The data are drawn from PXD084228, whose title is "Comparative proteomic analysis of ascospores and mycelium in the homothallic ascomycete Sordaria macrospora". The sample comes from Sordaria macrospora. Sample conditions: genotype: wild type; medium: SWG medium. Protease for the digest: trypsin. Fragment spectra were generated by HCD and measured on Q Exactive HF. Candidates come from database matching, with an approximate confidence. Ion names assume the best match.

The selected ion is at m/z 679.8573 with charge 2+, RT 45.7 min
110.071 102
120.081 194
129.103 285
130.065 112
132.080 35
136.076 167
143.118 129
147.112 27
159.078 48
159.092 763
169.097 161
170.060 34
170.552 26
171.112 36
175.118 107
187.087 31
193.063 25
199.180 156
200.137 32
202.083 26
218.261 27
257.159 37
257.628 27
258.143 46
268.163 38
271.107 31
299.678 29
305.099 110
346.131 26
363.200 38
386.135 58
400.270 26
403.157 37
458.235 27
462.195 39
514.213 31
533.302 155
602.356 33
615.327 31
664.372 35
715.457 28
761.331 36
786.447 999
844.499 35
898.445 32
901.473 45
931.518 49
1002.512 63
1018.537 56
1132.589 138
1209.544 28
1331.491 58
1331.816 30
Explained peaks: {"175.12": "y1", "363.20": "y3", "533.30": "y5", "786.45": "y8", "901.47": "y9", "1002.51": "y10", "171.11": "b2", "458.24": "b4", "143.12": "a2", "258.14": "int. GIS", "403.16": "int. WTD", "159.09": "Imm-W"}
Rank 1: GIWTDPGVGISTR
Match probability: 99%
Competing matches: none in contention
Molecular formula: C60H95N17O19; Calculated mass: 1357.6990 Da; Mass error: +0.8 ppm; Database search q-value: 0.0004; Protein's organism: Sordaria macrospora; Measured neutral mass: 1357.700 Da; Order taken from the database: G1-I2, P6-V8, G9-I10, S11-T12